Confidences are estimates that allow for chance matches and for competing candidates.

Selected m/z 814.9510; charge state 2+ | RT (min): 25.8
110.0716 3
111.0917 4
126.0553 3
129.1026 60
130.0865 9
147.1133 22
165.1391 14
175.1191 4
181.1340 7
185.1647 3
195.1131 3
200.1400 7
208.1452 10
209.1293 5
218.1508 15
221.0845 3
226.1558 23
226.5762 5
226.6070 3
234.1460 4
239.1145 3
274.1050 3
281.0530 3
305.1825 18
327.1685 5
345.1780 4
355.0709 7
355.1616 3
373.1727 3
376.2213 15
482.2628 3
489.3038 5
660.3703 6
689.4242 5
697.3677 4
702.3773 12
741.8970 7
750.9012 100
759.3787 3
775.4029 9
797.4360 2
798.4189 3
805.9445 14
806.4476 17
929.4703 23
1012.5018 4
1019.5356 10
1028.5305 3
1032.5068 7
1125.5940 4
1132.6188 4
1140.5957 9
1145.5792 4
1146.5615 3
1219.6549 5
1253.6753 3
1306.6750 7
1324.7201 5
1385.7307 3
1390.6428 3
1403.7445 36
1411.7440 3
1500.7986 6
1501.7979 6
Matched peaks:
  147.1133 y1 +K
  218.1508 y2 +A
  305.1825 y3 +S
  376.2213 y4 +A
  489.3038 y5 +L
  689.4242 y7 +SL
  1019.5356 y10 +SNE
  1132.6188 y11 +I
  1219.6549 y12 +S
  1306.6750 y13 +S
  1403.7445 y14 +P
  702.3773 y14^2
  1500.7986 y15 +P
  750.9012 y15^2
  226.1558 b2 +KP
  1140.5957 b11
  1253.6753 b12 +L
  1324.7201 b13 +A
  1411.7440 b14 +S
  741.8970 b15^2 +A
  129.1026 y1-18
  130.0865 y1-17
  200.1400 y2-18
  1385.7307 y14-18
  208.1452 b2-18
  209.1293 b2-17
  697.3677 b14-18^2
  805.9445 precursor-18^2
  195.1131 internal PP
  482.2628 internal PPSSI
  806.4476 precursor-18^2+i
  1501.7979 y15+i
Call: KPPSSISNESLLASAK
How sure: firm, 99%
Formula: C70H121N19O25 | Monoisotopic mass: 1627.8781 Da | Matched intensity: 74% | Cleavages seen: 12 of 15 | Observed mass: 1627.887 Da

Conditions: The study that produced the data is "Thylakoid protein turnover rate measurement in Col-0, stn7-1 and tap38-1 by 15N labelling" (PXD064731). The sample is from Arabidopsis thaliana. The protease used was trypsin. Mass spectrometer: Orbitrap Exploris 240. Fragmentation method: HCD.